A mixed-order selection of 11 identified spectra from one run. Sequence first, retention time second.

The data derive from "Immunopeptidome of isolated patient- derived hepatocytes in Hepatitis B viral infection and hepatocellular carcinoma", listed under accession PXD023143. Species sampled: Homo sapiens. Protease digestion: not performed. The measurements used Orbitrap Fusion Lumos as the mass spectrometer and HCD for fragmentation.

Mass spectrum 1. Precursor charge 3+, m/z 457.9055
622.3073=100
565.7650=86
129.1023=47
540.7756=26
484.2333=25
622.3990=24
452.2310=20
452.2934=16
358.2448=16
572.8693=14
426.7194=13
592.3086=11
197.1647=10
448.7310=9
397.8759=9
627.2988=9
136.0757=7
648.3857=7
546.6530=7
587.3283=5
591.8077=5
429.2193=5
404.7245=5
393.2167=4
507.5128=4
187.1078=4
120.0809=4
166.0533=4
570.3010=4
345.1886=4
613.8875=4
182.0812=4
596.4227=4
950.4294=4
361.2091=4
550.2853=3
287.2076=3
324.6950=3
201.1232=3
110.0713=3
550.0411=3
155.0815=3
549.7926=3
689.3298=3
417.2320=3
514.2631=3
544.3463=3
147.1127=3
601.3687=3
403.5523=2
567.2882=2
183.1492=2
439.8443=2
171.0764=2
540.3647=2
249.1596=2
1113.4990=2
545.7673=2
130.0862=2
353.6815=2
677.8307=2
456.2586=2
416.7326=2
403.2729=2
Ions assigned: y1 at 182.0812, y4 at 567.2882, y6^2 at 426.7194, y7^2 at 484.2333, y8^2 at 565.7650, y9^2 at 622.3073, y7-NH3 at 950.4294, y8-NH3 at 1113.4990, parent-NH3^3 at 452.2310, imm. Y at 136.0757
Proposed peptides:
  KIYDREQTRY: 99%
Recorded at 27.8 min

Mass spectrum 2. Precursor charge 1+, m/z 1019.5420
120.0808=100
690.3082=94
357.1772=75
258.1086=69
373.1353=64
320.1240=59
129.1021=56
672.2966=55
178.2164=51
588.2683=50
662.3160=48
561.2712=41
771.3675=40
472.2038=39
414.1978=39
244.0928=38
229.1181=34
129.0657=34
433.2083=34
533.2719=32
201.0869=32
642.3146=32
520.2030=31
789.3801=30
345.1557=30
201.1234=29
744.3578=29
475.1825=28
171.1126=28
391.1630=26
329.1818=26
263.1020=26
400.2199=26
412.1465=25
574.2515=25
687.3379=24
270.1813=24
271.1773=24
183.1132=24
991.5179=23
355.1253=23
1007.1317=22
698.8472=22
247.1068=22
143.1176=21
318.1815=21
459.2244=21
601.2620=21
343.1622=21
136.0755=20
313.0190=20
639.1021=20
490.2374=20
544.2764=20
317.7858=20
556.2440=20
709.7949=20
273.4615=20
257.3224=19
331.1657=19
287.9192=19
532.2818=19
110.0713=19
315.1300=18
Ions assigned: b2 at 171.1126, b3 at 318.1815, b4 at 433.2083, b5 at 490.2374, b6 at 561.2712, b7 at 690.3082, b8 at 789.3801, b7-H2O at 672.2966, b8-H2O at 771.3675, a2 at 143.1176, a6 at 533.2719, a7 at 662.3160, int DGA at 244.0928, int GAE at 258.1086, int FDG at 320.1240, int GAEV at 357.1772, int DGAE at 373.1353, int FDGA at 391.1630, imm. F at 120.0808
Proposed peptides:
  GLFDGAEVVL: 99%
Recorded at 91.9 min

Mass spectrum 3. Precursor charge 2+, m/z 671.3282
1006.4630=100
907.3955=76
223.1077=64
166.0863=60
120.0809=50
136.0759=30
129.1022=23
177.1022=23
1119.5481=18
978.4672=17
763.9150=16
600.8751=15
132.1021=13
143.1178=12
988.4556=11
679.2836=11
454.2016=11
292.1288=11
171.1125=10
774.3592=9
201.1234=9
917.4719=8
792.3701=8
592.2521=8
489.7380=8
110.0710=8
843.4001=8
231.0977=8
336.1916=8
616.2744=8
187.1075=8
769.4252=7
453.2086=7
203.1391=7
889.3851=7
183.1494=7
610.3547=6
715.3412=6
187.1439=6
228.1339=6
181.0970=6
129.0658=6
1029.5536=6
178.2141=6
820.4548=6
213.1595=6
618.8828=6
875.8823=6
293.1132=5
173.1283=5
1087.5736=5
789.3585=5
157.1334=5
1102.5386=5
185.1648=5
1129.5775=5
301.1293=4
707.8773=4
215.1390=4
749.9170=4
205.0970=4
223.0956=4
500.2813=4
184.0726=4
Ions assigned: y1 at 166.0863, y2 at 223.1077, y3 at 336.1916, b2 at 292.1288, b4 at 592.2521, b5 at 679.2836, b6 at 792.3701, b7 at 907.3955, b7^2 at 454.2016, b8 at 1006.4630, b9 at 1119.5481, y2-H2O at 205.0970, b6-H2O at 774.3592, b7-H2O at 889.3851, b8-H2O at 988.4556, a8 at 978.4672, int IG-CO at 143.1178, int IG at 171.1125, int SL-CO at 173.1283, int VI-CO at 185.1648, int SL at 201.1234, int VI at 213.1595, int YH at 301.1293, int HSLD at 453.2086, imm. H at 110.0710, imm. F at 120.0809, imm. Y at 136.0759
Proposed peptides:
  YQYHSLDVIGF: 99%
Recorded at 77.8 min

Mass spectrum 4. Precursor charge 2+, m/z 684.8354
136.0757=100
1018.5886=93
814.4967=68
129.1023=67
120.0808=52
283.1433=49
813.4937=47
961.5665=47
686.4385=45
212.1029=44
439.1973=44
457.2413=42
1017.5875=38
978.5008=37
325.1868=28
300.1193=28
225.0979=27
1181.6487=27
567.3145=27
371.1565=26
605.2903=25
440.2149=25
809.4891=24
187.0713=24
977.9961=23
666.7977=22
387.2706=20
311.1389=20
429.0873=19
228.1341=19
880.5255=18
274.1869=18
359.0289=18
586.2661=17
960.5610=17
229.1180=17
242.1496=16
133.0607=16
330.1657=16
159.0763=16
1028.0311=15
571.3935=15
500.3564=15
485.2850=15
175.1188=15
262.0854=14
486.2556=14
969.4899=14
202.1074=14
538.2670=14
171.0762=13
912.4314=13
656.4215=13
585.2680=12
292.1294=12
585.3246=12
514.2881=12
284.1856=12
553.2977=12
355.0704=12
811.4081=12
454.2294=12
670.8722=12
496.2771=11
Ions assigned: y1 at 133.0607, y4 at 457.2413, b2 at 311.1389, b3 at 439.1973, b4 at 538.2670, b7 at 912.4314, y2-H2O at 228.1341, y2-NH3 at 229.1180, y4-NH3 at 440.2149, a2 at 283.1433, int PNL at 325.1868, imm. F at 120.0808, imm. Y at 136.0757
Proposed peptides:
  FYQVLNM(ox)PNLN: 99%
Recorded at 67.7 min

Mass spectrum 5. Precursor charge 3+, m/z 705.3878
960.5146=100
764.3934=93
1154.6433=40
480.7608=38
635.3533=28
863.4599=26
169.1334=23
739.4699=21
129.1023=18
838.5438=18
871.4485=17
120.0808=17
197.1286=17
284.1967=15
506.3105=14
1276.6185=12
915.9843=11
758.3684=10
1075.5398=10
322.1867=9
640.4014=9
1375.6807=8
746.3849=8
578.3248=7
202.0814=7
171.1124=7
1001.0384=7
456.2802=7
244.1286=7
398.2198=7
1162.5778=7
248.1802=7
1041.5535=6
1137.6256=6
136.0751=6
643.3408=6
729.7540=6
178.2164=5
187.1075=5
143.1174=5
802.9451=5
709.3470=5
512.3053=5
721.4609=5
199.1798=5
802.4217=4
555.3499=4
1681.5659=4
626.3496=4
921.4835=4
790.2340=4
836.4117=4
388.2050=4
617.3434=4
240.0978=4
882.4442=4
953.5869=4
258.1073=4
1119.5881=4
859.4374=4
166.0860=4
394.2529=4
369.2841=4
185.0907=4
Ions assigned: y1 at 166.0860, y2 at 322.1867, y4 at 506.3105, y5 at 635.3533, y6 at 764.3934, y7 at 863.4599, y8 at 960.5146, y8^2 at 480.7608, y9 at 1075.5398, y10 at 1162.5778, y11 at 1276.6185, y12 at 1375.6807, y15^2 at 859.4374, y16^2 at 915.9843, y18^2 at 1001.0384, b2 at 171.1124, b3 at 284.1967, b5 at 512.3053, b6 at 640.4014, b7 at 739.4699, b8 at 838.5438, b11 at 1154.6433, b12^2 at 626.3496, y5-H2O at 617.3434, y6-H2O at 746.3849, b7-H2O at 721.4609, b11-NH3 at 1137.6256, a2 at 143.1174, int PV-CO at 169.1334, int PV at 197.1286, int NS at 202.0814, int DK at 244.1286, int LDKV at 456.2802, imm. F at 120.0808
Proposed peptides:
  LGILDKVVNSDPVEEAIRF: 99%
Recorded at 87.2 min

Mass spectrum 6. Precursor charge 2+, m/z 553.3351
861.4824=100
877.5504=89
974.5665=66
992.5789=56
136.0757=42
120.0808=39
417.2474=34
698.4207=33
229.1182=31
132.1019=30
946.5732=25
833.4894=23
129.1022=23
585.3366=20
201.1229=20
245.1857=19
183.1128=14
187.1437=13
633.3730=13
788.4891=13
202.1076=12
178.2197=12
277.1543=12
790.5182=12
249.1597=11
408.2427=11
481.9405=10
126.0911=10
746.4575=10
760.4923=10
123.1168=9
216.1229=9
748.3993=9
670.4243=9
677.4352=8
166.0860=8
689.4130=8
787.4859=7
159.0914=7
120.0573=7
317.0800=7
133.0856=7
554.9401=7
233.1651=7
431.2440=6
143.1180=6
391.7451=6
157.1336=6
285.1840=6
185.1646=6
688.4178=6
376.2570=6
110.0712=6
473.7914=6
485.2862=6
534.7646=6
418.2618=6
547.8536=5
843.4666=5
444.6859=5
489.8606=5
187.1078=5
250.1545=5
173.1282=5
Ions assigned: y1 at 132.1019, y2 at 245.1857, y5 at 677.4352, y6 at 790.5182, y7 at 877.5504, y8 at 992.5789, b2 at 229.1182, b5 at 585.3366, b6 at 698.4207, b7 at 861.4824, b7^2 at 431.2440, b8 at 974.5665, b7-H2O at 843.4666, a2 at 201.1229, a6 at 670.4243, a7 at 833.4894, a8 at 946.5732, int IY-CO at 249.1597, int IY at 277.1543, imm. Y at 136.0757
Proposed peptides:
  LDSLRIYLL: 99%
Recorded at 86.2 min

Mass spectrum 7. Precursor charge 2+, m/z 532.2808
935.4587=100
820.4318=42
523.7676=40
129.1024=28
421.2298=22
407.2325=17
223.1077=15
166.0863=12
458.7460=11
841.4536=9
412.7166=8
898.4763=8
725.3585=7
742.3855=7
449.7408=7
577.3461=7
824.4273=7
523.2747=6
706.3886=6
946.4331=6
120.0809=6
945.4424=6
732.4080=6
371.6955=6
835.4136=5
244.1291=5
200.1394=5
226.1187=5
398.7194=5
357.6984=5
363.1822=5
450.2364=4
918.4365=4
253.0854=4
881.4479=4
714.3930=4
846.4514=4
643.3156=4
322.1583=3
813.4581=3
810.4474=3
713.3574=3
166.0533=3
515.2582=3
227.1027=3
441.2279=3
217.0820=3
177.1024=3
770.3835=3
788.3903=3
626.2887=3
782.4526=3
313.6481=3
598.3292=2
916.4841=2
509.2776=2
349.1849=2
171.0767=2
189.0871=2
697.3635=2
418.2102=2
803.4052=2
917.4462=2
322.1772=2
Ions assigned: y1 at 166.0863, y2 at 223.1077, y3 at 322.1772, y5 at 577.3461, y6 at 706.3886, y7 at 820.4318, y8 at 935.4587, b2 at 244.1291, b5 at 643.3156, b5^2 at 322.1583, b6 at 742.3855, b6^2 at 371.6955, b7 at 841.4536, b7^2 at 421.2298, b8 at 898.4763, b8^2 at 449.7408, y7-NH3 at 803.4052, y8-H2O at 917.4462, y8-NH3 at 918.4365, b2-H2O at 226.1187, b2-NH3 at 227.1027, b5-NH3 at 626.2887, b5-NH3^2 at 313.6481, b6-NH3 at 725.3585, b6-NH3^2 at 363.1822, b7-NH3 at 824.4273, b7-NH3^2 at 412.7166, b8-NH3 at 881.4479, b8-NH3^2 at 441.2279, a6 at 714.3930, a7 at 813.4581, parent-H2O^2 at 523.2747, parent-NH3^2 at 523.7676, imm. F at 120.0809
Proposed peptides:
  KDNERVVGF: 99%
Likely also present: TDNPRLLSM(ox) (2+), giving y1 at 166.0533, b2 at 217.0820, y2 at 253.0854, b6 at 697.3635, y6 at 732.4080, b7 at 810.4474, y7 at 846.4514
Recorded at 41.2 min

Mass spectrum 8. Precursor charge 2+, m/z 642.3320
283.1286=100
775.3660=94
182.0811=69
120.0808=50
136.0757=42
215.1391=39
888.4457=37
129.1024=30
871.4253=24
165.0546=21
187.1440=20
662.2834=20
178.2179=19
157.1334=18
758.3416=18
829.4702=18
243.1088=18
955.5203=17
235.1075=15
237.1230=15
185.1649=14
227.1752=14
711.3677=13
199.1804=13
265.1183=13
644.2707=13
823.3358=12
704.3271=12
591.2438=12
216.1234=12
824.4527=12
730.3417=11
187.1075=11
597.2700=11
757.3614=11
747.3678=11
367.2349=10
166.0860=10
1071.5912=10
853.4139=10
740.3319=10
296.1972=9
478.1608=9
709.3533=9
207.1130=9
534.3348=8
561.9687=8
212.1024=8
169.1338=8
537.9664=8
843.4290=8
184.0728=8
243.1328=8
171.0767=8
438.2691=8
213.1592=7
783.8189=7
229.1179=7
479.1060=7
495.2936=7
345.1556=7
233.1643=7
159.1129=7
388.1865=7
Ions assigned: y1 at 182.0811, y2 at 283.1286, b6 at 662.2834, b7 at 775.3660, b8 at 888.4457, y2-H2O at 265.1183, b6-H2O at 644.2707, b7-CH4SO at 711.3677, b7-H2O at 757.3614, b7-NH3 at 758.3416, b8-CH4SO at 824.4527, b8-NH3 at 871.4253, a2 at 157.1334, a7 at 747.3678, int IT-CO at 187.1440, int LI-CO at 199.1804, int IT at 215.1391, int LI at 227.1752, int M(ox)ESN at 478.1608, imm. Y at 136.0757
Proposed peptides:
  ALM(ox)ESNLIITY: 99%
Recorded at 77.0 min

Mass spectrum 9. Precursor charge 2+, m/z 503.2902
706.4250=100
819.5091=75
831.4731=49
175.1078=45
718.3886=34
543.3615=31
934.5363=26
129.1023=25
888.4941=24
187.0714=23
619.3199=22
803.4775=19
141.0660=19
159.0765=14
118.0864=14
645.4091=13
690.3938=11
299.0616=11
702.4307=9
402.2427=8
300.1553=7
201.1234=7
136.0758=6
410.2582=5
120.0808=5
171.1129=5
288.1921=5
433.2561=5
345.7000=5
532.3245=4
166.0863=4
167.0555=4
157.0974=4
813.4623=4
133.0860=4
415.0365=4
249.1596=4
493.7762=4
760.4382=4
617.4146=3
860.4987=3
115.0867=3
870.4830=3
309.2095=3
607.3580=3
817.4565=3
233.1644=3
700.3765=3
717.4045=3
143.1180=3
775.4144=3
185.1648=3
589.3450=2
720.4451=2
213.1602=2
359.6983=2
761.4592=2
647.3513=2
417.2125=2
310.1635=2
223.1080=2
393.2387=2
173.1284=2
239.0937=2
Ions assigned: y1 at 118.0864, y2 at 175.1078, y3 at 288.1921, y5 at 543.3615, y6 at 706.4250, y7 at 819.5091, y7^2 at 410.2582, y8 at 934.5363, b2 at 187.0714, b3 at 300.1553, b5 at 619.3199, b5^2 at 310.1635, b6 at 718.3886, b6^2 at 359.6983, b7 at 831.4731, b8 at 888.4941, y2-H2O at 157.0974, b6-H2O at 700.3765, b7-H2O at 813.4623, b8-H2O at 870.4830, a2 at 159.0765, a6 at 690.3938, a7 at 803.4775, a8 at 860.4987, int LG-CO at 143.1180, int LG at 171.1129, int VL-CO at 185.1648, int VL at 213.1602, int LYR at 433.2561, int LYRV at 532.3245, imm. Y at 136.0758
Proposed peptides:
  ADLYRVLGV: 99%
Recorded at 73.1 min

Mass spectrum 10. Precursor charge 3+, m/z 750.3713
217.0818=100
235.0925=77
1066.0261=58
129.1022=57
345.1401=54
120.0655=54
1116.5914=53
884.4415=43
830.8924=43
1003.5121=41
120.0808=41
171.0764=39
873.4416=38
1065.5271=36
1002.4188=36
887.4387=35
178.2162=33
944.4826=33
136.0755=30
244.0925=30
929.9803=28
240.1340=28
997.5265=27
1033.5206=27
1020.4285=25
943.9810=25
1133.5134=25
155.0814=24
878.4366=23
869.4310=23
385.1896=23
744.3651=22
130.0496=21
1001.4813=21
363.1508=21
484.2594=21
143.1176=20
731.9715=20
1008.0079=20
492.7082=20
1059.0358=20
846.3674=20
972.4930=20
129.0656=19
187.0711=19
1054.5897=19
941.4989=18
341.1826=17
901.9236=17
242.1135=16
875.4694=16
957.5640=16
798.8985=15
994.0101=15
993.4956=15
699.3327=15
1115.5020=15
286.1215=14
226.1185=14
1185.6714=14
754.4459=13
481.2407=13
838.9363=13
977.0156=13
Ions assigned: y1 at 120.0655, y2 at 235.0925, y4 at 363.1508, y9 at 1003.5121, y10 at 1116.5914, b2 at 240.1340, b3 at 341.1826, b7 at 699.3327, b8 at 846.3674, b10 at 1020.4285, b11 at 1133.5134, b15^2 at 830.8924, b16^2 at 887.4387, b17^2 at 943.9810, b18^2 at 972.4930, b19^2 at 1008.0079, b20^2 at 1065.5271, y2-H2O at 217.0818, y4-H2O at 345.1401, b5-H2O at 481.2407, b10-H2O at 1002.4188, b11-H2O at 1115.5020, b16-H2O^2 at 878.4366, parent-H2O^3 at 744.3651, int GA at 129.0656, int AD at 187.0711, int GAD at 244.0925, b17^2 iso1 at 944.4826, b20^2 iso1 at 1066.0261
Proposed peptides:
  (pyro)-QKTGTAEM(ox)SSILEERILGADT: 99%
Recorded at 70.9 min

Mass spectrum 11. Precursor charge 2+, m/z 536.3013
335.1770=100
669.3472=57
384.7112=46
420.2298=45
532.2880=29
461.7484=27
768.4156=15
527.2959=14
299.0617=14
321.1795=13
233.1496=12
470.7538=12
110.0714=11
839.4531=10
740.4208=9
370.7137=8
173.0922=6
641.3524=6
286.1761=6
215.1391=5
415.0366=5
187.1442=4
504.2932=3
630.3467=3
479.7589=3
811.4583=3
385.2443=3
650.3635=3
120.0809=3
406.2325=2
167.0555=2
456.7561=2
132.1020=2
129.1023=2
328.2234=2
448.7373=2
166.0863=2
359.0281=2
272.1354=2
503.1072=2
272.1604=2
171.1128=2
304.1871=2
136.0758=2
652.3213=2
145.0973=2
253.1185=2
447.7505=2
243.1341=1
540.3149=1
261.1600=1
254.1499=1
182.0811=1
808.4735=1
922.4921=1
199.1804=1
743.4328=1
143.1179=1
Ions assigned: y1 at 132.1020, y2 at 233.1496, y3 at 304.1871, y5 at 540.3149, b2 at 272.1354, b4 at 532.2880, b5 at 669.3472, b5^2 at 335.1770, b6 at 768.4156, b6^2 at 384.7112, b7 at 839.4531, b7^2 at 420.2298, b8^2 at 470.7538, y2-H2O at 215.1391, y3-H2O at 286.1761, y4-H2O at 385.2443, b5-NH3 at 652.3213, b8-H2O at 922.4921, b8-H2O^2 at 461.7484, a4 at 504.2932, a5 at 641.3524, a6 at 740.4208, a7 at 811.4583, parent-H2O^2 at 527.2959, int VA-CO at 143.1179, int AT-CO at 145.0973, int VA at 171.1128, int AT at 173.0922, int VAT-H2O at 254.1499, int IF at 261.1600, int VAT at 272.1604, imm. H at 110.0714, imm. F at 120.0809
Proposed peptides:
  RDIFHVATL: 99%
Recorded at 63.2 min